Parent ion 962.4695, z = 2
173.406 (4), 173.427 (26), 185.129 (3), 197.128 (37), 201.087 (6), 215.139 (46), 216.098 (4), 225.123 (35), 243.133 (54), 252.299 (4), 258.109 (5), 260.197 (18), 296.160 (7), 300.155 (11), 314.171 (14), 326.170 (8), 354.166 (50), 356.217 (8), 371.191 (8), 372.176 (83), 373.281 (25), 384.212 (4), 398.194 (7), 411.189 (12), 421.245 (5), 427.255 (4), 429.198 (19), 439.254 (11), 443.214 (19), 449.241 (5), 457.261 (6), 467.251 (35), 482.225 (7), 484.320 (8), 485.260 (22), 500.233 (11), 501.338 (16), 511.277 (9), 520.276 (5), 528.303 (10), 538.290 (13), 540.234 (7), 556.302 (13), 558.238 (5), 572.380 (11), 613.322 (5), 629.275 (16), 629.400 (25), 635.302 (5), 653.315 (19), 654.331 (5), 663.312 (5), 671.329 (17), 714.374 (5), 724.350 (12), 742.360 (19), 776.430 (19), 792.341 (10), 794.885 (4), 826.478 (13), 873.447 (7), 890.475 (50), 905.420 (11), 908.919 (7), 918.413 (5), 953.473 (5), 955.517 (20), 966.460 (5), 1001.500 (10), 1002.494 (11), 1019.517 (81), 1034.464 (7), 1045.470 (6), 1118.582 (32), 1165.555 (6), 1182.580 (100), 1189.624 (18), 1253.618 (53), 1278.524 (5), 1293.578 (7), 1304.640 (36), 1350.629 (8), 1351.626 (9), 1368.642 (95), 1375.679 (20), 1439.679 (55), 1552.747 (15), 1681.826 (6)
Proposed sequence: EIELADAYENM(+15.99)GAQLIK, 99%
Modified residues: oxidation on M11; Molecular formula: C83H134N20O30S; Monoisotopic mass: 1922.9295 Da; Precursor mass error: -2.6 ppm; Cleavages seen: 14 of 16; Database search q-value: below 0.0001; Neutral mass: 1922.924 Da; Order not fixed by the main ion series: E1-I2, I16-K17
What each peak is:
m/z 185.129: internal-LA
m/z 215.139: a2
m/z 225.123: b2-H2O
m/z 243.133: b2
m/z 258.109: internal-ADA
m/z 260.197: y2
m/z 296.160: internal-ELA-H2O
m/z 300.155: internal-LAD
m/z 314.171: internal-ELA
m/z 354.166: b3-H2O
m/z 356.217: internal-IEL
m/z 371.191: internal-LADA
m/z 372.176: b3
m/z 373.281: y3
m/z 427.255: internal-IELA
m/z 429.198: internal-ELAD
m/z 467.251: b4-H2O
m/z 485.260: b4
m/z 501.338: y4
m/z 528.303: a5
m/z 538.290: b5-H2O
m/z 556.302: b5
m/z 572.380: y5
m/z 629.400: y6
m/z 653.315: b6-H2O
m/z 671.329: b6
m/z 724.350: b7-H2O
m/z 742.360: b7
m/z 776.430: y7
m/z 826.478: y8-CH4SO
m/z 873.447: y8-NH3
m/z 890.475: y8
m/z 905.420: b8
m/z 953.473: prec-H2O²⁺
m/z 955.517: y9-CH4SO
m/z 1001.500: y9-H2O
m/z 1002.494: y9-NH3
m/z 1019.517: y9
m/z 1034.464: b9
m/z 1118.582: y10-CH4SO
m/z 1165.555: y10-NH3
m/z 1182.580: y10
m/z 1189.624: y11-CH4SO
m/z 1253.618: y11
m/z 1278.524: b11-NH3
m/z 1304.640: y12-CH4SO
m/z 1350.629: y12-H2O
m/z 1351.626: y12-NH3
m/z 1368.642: y12
m/z 1375.679: y13-CH4SO
m/z 1439.679: y13

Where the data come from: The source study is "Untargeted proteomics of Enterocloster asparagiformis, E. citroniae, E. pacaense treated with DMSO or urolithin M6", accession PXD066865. Conditions of this sample: material: cell lysate; treatment: vehicle (DMSO); time: 4 h. The proteins were cleaved with trypsin. Data were collected on Orbitrap Fusion.